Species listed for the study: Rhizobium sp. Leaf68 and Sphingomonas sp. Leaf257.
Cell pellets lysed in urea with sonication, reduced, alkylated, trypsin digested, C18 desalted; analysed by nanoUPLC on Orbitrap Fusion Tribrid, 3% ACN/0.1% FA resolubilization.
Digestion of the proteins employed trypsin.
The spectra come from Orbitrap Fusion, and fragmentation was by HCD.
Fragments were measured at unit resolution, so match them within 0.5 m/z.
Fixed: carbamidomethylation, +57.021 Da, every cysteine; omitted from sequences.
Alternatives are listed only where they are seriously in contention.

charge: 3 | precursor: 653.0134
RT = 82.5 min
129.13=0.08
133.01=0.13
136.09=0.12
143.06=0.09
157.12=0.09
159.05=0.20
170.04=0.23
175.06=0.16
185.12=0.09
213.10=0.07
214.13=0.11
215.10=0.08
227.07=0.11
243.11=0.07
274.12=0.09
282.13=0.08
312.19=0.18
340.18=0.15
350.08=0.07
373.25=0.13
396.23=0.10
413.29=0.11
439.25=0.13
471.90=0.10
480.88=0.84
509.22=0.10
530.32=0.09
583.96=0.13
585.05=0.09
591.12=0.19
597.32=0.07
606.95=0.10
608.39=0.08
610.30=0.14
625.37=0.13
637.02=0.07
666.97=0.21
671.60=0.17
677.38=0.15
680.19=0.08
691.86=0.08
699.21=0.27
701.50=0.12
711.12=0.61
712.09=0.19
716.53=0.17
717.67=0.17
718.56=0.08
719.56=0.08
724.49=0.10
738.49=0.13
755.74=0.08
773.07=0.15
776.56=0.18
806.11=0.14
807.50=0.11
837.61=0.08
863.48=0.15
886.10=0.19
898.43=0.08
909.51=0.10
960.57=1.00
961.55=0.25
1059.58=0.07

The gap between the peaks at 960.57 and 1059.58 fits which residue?
The gap is 99.01, which matches valine (V), residue mass 99.07.

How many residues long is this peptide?
17 residues.

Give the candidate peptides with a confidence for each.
{"WPEIVICVPSGSTKVER": "99%"}

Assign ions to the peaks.
m/z 960.57: y9
m/z 480.88: y9(2+)
m/z 961.55: y9 13C
m/z 666.97: y12(2+)
m/z 159.05: immonium W
m/z 886.10: y16(2+)
m/z 776.56: y7
m/z 716.53: y13(2+)
m/z 175.06: y1
m/z 863.48: y8
m/z 773.07: y14(2+)
m/z 610.30: y11(2+)
m/z 625.37: b5
m/z 738.49: b6
m/z 701.50: y6-H2O
m/z 413.29: b3
m/z 530.32: y10(2+)
m/z 157.12: y1-H2O
m/z 719.56: y6
m/z 837.61: y15(2+)
m/z 898.43: b7
m/z 597.32: a5
m/z 1059.58: y10

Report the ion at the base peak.
The signal at m/z 960.57 corresponds to y9, namely the last 9 residues (PSGSTKVER), charge 1+.

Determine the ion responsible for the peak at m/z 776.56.
m/z 776.56 corresponds to y7, i.e. the last 7 residues (GSTKVER), charge 1+.

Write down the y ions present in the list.
y1, y6, y7, y8, y9, y10, y11, y12, y13, y14, y15 and y16.

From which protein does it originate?
Cell shape-determining protein MreB (mreB, A0A147IR73, Sphingomonas sanguinis), residues 106 to 122.